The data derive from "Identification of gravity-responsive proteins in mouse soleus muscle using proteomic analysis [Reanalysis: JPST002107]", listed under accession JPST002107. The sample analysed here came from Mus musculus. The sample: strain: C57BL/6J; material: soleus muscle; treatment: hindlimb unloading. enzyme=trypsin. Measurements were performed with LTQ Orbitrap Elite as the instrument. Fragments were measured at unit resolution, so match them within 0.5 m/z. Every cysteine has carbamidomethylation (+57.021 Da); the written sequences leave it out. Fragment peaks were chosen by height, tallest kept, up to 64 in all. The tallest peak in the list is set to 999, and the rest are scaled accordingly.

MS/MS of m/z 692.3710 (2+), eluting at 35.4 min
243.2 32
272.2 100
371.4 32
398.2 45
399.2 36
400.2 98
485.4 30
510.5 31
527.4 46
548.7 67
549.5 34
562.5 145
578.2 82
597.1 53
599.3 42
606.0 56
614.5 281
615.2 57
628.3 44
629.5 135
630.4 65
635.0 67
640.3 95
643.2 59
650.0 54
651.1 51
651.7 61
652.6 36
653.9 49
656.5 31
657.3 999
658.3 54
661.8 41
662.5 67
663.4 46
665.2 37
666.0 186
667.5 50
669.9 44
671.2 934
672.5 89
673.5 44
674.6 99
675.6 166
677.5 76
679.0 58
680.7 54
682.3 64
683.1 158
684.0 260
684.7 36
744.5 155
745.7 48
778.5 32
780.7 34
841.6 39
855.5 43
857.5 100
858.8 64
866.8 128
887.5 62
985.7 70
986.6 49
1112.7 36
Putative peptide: (carb)-INQQLDTKQPR
Reliability: fairly confident
PTMs: carbamylation on the N-terminus
Elemental formula: C57H98N20O20
Calculated mass: 1382.7266 Da
Share of listed intensity explained: 21%
Bonds covered: 7 of 10
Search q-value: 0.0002
Measured neutral mass: 1382.727 Da
Order not shown by the fragments: N2-Q3, T7-K8, P10-R11
Fragment matches:
a_2+: 243.2
y_2+: 272.2
a_3+: 371.4
y_3+: 400.2
b_4+: 527.4
y_10++: 614.5
y_5+: 629.5
y_5+ iso1: 630.4
b_5+: 640.3
y_6+: 744.5
y_6+ iso1: 745.7
y_7+: 857.5
y_8+: 985.7
y_8+ iso1: 986.6
b_9+: 1112.7